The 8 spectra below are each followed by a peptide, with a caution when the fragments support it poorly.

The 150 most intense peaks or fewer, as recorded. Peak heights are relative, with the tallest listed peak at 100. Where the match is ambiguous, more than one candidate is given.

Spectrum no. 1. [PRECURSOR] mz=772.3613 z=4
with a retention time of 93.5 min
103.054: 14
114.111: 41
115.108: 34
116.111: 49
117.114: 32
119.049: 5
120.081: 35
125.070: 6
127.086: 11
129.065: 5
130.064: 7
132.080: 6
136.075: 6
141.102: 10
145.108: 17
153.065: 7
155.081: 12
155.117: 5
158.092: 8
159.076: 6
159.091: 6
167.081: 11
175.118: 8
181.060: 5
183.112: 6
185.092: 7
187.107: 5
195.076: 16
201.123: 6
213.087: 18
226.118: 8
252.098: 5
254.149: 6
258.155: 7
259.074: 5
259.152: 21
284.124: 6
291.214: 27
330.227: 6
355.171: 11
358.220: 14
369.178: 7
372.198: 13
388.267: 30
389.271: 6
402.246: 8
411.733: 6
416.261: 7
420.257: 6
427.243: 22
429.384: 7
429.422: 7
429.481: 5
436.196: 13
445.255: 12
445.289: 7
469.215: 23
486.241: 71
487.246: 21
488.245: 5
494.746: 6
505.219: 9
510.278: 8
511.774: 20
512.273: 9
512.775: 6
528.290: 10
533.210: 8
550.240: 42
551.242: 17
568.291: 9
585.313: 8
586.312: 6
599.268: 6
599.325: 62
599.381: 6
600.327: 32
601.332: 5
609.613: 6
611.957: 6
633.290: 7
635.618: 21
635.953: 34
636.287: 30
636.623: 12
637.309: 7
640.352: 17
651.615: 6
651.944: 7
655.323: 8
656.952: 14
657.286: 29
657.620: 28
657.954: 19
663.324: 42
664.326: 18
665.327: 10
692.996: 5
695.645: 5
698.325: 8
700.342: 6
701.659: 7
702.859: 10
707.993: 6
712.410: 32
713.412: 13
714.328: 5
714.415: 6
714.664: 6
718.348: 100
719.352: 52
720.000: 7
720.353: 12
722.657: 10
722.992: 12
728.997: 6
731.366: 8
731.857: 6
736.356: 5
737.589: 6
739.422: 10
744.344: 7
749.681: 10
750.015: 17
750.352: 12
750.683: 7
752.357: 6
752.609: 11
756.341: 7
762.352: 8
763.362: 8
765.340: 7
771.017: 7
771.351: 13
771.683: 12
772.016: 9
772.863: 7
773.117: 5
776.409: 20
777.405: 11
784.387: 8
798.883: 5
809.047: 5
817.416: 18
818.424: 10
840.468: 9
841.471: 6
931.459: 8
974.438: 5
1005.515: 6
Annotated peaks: no assignments
Best candidate: none found

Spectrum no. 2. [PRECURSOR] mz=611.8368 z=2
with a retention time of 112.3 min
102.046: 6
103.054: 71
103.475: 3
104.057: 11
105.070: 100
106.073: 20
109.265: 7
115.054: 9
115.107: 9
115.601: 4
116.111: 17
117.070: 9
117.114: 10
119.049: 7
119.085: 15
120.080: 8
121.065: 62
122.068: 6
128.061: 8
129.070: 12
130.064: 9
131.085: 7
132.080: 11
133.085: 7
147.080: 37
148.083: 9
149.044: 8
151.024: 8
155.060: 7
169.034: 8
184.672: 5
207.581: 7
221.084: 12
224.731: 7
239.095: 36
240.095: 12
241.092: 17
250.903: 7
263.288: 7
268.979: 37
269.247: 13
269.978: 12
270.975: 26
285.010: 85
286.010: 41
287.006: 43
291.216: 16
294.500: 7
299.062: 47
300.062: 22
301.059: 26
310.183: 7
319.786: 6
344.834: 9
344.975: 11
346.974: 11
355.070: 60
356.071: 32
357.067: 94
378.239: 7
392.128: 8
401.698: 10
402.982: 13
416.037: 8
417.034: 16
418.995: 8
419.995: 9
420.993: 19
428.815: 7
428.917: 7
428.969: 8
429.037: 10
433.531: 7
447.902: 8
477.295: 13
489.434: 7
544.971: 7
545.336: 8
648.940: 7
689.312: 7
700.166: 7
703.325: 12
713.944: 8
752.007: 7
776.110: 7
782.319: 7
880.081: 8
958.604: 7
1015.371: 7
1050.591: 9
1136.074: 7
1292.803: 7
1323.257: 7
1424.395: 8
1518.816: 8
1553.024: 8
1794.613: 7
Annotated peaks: no assignments
Best candidate: unassigned

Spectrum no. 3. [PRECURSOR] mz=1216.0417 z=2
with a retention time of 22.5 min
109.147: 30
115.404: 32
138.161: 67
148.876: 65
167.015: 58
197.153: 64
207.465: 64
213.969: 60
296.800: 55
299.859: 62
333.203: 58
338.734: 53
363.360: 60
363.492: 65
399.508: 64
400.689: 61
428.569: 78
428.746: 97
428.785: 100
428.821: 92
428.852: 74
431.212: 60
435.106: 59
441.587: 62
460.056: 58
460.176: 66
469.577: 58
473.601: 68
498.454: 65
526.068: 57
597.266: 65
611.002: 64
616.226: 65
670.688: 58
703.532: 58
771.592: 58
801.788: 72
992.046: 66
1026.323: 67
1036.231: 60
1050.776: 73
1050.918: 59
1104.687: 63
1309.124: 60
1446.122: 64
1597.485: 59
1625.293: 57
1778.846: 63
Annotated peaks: no assignments
Best candidate: not identified

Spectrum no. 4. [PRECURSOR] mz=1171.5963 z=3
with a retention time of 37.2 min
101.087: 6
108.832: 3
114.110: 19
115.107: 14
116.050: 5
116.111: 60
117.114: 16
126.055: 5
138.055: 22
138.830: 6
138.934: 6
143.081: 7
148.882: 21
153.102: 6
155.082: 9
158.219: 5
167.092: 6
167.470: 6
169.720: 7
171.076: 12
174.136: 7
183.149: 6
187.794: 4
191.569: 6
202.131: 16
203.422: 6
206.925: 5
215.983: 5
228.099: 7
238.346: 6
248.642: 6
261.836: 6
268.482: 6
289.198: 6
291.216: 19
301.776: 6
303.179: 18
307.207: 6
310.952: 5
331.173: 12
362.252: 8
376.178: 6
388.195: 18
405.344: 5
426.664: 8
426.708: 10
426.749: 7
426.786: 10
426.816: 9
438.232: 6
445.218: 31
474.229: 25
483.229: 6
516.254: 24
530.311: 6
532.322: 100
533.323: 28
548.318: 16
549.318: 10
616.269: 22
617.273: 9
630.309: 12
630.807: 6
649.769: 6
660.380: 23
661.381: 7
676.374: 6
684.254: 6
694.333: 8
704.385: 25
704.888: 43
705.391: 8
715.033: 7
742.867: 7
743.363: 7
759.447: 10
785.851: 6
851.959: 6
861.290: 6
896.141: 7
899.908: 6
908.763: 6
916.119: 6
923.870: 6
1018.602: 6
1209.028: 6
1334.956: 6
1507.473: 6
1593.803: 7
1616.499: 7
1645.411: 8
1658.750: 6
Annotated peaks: no assignments
Best candidate: unassigned

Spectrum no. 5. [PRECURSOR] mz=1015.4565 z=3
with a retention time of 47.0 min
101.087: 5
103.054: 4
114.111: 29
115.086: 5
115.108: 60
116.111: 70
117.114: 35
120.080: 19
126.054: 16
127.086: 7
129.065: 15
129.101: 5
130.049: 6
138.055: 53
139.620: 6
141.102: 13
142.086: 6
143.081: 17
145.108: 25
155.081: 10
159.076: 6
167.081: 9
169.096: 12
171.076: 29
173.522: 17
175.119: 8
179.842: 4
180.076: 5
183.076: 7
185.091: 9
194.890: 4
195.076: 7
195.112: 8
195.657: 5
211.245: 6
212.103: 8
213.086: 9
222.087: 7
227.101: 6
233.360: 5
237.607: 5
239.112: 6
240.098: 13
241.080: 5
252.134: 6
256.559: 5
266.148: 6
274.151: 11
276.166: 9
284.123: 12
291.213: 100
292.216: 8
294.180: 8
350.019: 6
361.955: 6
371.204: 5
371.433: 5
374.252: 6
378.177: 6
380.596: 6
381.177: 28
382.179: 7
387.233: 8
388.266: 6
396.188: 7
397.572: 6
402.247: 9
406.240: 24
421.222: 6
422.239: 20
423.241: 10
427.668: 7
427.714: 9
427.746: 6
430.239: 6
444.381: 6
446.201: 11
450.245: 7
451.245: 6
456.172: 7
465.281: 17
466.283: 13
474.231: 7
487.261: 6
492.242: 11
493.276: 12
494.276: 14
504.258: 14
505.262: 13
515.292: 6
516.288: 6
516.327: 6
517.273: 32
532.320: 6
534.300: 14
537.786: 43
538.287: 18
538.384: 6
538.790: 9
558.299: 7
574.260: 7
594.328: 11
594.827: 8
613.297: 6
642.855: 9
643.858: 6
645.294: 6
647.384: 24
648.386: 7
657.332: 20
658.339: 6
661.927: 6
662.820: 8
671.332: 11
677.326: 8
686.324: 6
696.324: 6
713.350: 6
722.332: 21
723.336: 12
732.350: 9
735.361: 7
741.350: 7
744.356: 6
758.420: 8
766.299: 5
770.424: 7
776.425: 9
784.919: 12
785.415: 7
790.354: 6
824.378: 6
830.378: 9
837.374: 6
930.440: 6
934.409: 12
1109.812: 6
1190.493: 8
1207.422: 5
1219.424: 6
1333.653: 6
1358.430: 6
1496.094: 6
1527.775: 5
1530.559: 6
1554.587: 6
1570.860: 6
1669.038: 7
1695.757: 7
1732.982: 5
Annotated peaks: no assignments
Best candidate: no reliable match

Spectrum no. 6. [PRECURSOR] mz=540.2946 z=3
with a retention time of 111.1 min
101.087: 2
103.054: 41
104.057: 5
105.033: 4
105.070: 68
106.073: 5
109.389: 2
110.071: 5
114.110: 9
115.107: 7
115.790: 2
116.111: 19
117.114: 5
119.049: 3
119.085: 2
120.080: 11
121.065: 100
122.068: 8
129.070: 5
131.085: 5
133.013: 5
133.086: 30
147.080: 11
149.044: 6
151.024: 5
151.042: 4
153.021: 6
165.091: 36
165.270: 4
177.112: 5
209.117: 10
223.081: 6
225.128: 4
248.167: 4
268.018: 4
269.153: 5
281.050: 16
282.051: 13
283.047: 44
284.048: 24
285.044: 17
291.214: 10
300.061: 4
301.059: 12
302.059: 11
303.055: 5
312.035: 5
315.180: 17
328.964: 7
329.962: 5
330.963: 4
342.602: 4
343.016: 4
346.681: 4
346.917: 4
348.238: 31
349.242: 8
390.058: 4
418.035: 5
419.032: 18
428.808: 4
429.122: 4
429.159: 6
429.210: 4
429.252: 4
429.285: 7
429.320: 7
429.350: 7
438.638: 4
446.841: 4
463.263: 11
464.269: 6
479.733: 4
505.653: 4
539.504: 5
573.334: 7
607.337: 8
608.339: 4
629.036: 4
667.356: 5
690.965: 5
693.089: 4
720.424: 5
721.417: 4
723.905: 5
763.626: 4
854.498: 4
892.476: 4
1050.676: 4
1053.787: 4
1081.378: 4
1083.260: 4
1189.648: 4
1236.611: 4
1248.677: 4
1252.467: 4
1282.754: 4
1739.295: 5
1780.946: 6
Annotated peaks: no assignments
Best candidate: unidentified

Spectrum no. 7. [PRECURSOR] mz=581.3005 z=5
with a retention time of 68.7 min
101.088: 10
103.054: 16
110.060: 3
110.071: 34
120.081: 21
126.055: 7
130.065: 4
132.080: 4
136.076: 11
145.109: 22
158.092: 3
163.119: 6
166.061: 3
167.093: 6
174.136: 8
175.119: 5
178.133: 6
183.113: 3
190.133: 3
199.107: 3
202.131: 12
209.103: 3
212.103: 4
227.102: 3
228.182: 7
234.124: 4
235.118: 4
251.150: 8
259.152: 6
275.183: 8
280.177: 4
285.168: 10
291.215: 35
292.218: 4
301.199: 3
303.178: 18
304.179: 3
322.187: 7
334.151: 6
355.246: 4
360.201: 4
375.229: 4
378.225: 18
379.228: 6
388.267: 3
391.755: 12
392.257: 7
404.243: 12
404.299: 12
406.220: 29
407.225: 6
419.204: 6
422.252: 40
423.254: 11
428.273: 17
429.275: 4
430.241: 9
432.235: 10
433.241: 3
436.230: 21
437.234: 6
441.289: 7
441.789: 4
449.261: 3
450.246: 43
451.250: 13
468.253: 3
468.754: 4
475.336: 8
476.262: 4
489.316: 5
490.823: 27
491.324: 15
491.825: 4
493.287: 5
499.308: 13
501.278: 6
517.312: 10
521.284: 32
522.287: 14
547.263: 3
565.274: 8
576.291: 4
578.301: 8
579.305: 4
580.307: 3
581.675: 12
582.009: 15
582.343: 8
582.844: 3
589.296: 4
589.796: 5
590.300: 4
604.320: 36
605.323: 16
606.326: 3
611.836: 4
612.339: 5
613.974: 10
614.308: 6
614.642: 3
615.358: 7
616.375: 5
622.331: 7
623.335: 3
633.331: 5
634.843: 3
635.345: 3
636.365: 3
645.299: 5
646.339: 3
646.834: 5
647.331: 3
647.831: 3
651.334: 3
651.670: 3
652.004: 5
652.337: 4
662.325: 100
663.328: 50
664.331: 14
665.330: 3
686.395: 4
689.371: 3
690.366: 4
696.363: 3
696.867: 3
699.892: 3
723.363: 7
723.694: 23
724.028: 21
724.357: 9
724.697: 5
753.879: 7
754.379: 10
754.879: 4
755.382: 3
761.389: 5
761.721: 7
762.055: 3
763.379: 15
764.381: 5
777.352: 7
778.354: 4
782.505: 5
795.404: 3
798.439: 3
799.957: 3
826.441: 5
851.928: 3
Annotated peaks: no assignments
Best candidate: none found

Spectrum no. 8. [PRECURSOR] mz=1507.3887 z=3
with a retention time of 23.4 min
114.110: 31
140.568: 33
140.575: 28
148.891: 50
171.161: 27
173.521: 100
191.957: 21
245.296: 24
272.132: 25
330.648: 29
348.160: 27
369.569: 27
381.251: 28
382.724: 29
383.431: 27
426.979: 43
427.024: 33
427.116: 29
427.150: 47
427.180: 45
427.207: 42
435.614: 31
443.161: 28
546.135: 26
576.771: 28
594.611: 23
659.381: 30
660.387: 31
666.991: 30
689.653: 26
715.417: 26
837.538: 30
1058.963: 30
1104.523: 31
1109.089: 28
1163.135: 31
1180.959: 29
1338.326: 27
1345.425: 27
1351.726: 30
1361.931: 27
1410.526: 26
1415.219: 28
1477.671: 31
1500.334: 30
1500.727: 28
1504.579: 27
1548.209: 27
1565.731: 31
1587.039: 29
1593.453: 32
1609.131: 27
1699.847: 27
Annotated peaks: no assignments
Best candidate: not identified

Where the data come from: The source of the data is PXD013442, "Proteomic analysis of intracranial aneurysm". Sample source (organism): Homo sapiens. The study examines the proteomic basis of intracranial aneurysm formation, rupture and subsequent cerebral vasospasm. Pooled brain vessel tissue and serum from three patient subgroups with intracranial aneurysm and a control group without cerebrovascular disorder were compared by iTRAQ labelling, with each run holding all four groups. Recorded for this sample: material: brain vessel tissue; groups in itraq mix: control and three intracranial aneurysm subgroups (pooled). Digestion was done with trypsin. Peptides were fragmented with HCD and the spectra were recorded on LTQ Orbitrap.